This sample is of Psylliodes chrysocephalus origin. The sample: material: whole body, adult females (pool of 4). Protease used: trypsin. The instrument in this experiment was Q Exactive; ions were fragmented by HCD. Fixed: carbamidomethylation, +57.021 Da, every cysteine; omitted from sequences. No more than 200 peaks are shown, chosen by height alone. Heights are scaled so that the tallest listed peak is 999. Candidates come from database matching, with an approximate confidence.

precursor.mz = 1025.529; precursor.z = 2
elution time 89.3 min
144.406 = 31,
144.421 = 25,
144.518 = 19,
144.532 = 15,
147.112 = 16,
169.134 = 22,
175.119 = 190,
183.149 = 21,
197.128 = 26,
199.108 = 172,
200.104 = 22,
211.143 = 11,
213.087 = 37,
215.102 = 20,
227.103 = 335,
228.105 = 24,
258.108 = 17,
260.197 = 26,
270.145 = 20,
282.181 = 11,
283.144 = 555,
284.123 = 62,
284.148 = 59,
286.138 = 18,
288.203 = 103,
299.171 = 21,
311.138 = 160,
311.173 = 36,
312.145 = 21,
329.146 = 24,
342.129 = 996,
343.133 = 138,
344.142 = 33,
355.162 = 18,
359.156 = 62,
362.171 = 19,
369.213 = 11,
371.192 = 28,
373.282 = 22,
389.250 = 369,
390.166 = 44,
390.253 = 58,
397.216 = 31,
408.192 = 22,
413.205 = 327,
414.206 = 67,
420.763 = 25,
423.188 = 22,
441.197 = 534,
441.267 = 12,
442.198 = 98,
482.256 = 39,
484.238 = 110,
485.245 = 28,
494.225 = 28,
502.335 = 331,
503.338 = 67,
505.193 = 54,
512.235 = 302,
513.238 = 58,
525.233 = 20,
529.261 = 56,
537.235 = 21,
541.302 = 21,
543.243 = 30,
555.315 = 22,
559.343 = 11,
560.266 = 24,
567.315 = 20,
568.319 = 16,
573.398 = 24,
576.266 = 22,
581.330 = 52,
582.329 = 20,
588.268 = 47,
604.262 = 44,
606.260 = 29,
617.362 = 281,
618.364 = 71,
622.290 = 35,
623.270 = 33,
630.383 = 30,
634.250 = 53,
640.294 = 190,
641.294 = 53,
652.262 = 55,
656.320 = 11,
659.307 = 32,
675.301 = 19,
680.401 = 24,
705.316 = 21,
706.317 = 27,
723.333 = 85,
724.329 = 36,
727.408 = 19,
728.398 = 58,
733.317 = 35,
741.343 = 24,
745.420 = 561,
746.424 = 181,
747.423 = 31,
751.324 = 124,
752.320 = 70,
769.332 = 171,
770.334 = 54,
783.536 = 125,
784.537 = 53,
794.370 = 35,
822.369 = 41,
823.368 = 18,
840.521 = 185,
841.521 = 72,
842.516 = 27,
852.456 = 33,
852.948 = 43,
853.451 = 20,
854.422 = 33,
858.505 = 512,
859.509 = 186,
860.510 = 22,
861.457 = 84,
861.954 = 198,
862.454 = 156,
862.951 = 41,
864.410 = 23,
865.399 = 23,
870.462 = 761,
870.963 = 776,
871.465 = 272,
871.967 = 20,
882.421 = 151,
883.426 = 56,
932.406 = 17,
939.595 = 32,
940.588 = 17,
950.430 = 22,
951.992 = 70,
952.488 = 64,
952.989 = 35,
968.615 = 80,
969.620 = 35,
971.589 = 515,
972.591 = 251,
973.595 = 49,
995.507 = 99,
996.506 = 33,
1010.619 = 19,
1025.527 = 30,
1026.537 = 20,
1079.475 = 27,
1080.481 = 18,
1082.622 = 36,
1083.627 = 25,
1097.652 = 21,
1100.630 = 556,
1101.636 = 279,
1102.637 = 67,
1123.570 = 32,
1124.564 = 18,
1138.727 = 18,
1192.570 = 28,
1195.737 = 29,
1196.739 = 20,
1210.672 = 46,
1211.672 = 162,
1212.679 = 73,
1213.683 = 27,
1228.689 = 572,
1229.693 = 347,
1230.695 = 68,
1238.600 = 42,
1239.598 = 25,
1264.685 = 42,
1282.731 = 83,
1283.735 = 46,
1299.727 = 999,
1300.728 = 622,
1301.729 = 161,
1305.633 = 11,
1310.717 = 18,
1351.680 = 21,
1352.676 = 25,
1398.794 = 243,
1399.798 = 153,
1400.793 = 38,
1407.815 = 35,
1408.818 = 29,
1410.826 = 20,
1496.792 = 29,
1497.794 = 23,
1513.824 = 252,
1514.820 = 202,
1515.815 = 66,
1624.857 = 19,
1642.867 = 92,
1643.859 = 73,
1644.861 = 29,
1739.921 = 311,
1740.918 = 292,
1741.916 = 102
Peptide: FYPEDVAQELIQDITLR [0.99]
Mods: none; Formula: C93H144N22O30; Backbone bonds with an ion: 16 of 16; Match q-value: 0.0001; From protein: Moesin/ezrin/radixin homolog 1 (PSYICH_LOCUS7310, A0A9P0GAJ8); Residues whose order the peaks leave open: none
Peak identities: 1299.727 y11, 342.129 PED internal, 870.963 y15++ isotope, 870.462 y15++, 1300.728 y11 isotope, 1228.689 y10, 745.420 y6, 1100.630 y9, 283.144 a2, 441.197 PEDV internal, 971.589 y8, 858.505 y7, 389.250 y3, 1229.693 y10 isotope, 227.103 PE internal, 502.335 y4, 1739.921 y15, 512.235 PEDVA internal, 1740.918 y15 isotope, 617.362 y5, 1101.636 y9 isotope, 871.465 y15++ 2nd isotope, 1513.824 y13, 972.591 y8 isotope, 1398.794 y12, 1514.820 y13 isotope, 861.954 y15-NH3++, 640.294 PEDVAQ internal, 175.119 y1, 859.509 y7 isotope, 746.424 y6 isotope, 199.108 PE-CO internal, 1211.672 y10-NH3, 1301.729 y11 2nd isotope, 311.138 b2, 862.454 y15-NH3++ isotope, 1399.798 y12 isotope, 343.133 PED internal isotope, 751.324 b6, 288.203 y2, 1741.916 y15 2nd isotope, 442.198 PEDV internal isotope, 1642.867 y14, 723.333 a6, 861.457 y15-H2O++, 1212.679 y10-NH3 isotope, 1643.859 y14 isotope, 618.364 y5 isotope, 951.992 y16++, 1230.695 y10 2nd isotope, 503.338 y4 isotope, 1102.637 y9 2nd isotope, 1515.815 y13 2nd isotope, 952.488 y16++ isotope, 284.148 a2 isotope, 728.398 y6-NH3, 390.253 y3 isotope, 513.238 PEDVA internal isotope, 652.262 b5, 505.193 YPED internal, 641.294 PEDVAQ internal isotope, 634.250 b5-H2O, 973.595 y8 2nd isotope, 1210.672 y10-H2O, 390.166 YPE internal, 822.369 b7, 862.951 y15-NH3++ 2nd isotope, 1400.793 y12 2nd isotope, 1082.622 y9-H2O, 952.989 y16++ 2nd isotope, 733.317 b6-H2O, 794.370 a7, 747.423 y6 2nd isotope, 1025.527 parent++, 1496.792 y13-NH3, 1644.861 y14 2nd isotope, 371.192 QEL internal, 1213.683 y10-NH3 2nd isotope, 1079.475 b9, 1083.627 y9-H2O isotope, 228.105 PE internal isotope, 329.146 AQE internal, 1497.794 y13-NH3 isotope, 200.104 AQ internal, 860.510 y7 2nd isotope, 950.430 b8, 408.192 b3, 312.145 b2 isotope, 537.235 b4, 299.171 VAQ internal, 215.102 DV internal, 871.967 y15++ 3rd isotope, 727.408 y6-H2O, 1624.857 y14-H2O, 286.138 DVA internal, 1080.481 b9 isotope, 823.368 b7 isotope, 258.108 QE internal, 932.406 b8-H2O, 1305.633 b11